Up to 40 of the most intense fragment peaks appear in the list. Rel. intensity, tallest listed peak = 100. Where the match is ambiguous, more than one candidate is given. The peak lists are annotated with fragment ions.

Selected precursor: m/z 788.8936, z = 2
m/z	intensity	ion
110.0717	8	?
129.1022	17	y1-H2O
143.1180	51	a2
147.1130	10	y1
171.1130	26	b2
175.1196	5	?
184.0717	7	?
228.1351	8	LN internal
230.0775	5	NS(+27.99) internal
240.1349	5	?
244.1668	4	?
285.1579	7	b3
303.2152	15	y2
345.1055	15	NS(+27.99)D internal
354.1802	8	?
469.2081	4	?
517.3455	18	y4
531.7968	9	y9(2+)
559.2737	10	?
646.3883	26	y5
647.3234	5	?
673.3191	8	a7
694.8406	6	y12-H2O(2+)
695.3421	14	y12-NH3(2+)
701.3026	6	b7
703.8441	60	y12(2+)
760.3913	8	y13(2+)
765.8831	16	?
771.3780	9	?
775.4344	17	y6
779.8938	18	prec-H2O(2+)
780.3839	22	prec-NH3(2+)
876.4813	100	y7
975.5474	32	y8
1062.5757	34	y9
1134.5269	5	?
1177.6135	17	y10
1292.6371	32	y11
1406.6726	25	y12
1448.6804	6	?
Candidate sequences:
* GLNS(+27.99)DSVTEETLRK (confidence 90%)
Chemical formula: C64H109N19O27; Error: -0.9 ppm; Bonds covered: 12 of 13; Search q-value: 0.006; Protein's organism: Mus musculus

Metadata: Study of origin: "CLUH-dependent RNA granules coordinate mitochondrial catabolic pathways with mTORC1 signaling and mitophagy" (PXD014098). The specimen is from Mus musculus. Recorded for this sample: material: primary hepatocytes; genotype: liver-specific Cluh knockout. The digest was prepared with trypsin. Measured on Q Exactive (HCD).